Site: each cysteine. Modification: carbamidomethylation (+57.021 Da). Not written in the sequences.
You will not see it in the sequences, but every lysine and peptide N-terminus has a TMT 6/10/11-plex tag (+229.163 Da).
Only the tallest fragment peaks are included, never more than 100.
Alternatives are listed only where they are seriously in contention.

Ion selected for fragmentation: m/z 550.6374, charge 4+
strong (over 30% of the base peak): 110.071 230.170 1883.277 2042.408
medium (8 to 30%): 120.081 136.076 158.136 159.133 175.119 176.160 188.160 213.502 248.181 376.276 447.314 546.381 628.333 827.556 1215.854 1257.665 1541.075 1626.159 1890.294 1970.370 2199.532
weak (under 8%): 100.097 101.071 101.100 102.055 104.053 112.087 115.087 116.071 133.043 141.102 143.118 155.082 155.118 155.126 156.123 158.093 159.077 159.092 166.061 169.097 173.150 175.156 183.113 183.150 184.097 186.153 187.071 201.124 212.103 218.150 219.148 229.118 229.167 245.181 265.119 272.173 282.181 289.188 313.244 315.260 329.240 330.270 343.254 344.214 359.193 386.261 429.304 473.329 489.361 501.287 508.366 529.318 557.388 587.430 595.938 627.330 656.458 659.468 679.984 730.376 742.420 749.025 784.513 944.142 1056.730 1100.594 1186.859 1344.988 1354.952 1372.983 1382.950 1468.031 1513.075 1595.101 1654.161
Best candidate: KAKKPALVAK (fairly confident)
Elemental formula: C89[13C]20H192N19[15N]5O21; Precursor error: -0.5 ppm; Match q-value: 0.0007; Residues the ladder does not order: A2-K3, P5-A6
Fragment assignments: cleaved tag 230.17 | y1 376.28 | y2 447.31 | y6 827.56 | parent 2199.53 | b6 1541.08 | a7 1626.16 | y3 546.38 | b7 1654.16 | a6 1513.08 | a4 1344.99 | y4 659.47 | b1 587.43 | b4 1372.98 | b3++ 508.37 | y2-H2O 429.30

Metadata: The sample was obtained from Homo sapiens. Experimental condition: material: esophageal biopsy; multiplexed: Barrett's esophagus, paired adjacent normal and non-Barrett's control biopsies. Proteins were cut into peptides with trypsin. Mass spectrometer: Q Exactive HF-X. The software merged each recognised isotope cluster into one peak at charge 1.